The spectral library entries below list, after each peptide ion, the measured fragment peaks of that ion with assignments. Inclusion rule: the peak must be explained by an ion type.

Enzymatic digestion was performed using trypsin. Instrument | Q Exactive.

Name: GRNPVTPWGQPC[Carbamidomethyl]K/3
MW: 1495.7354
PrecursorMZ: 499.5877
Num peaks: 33
129.103 16 y_1-H2O
130.087 8 y_1-NH3
147.113 10 y_1
197.104 13 b_2-NH3
212.103 3 int. NP
214.131 17 b_2
226.119 4 int. QP
230.096 9 int. PC[Carbamidomethyl]-CO
256.146 17 int. PW-CO
258.091 26 int. PC[Carbamidomethyl]
284.140 16 int. PW
289.133 4 y_2-H2O
300.178 13 a_3
307.144 22 y_2
311.146 5 b_3-NH3
328.174 100 b_3
341.162 8 int. PWG
352.695 4 b_7-H2O^2
386.188 5 y_3-H2O
397.235 8 a_4
404.197 89 y_3
425.228 7 b_4
469.222 14 int. PWGQ
496.302 76 a_5
514.245 4 y_4-H2O
515.228 7 y_4-NH3
524.298 22 b_5
589.279 25 y_5
597.351 17 a_6
607.335 16 b_6-H2O
625.343 29 b_6
775.357 25 y_6
872.412 32 y_7
Posterior probability: 99%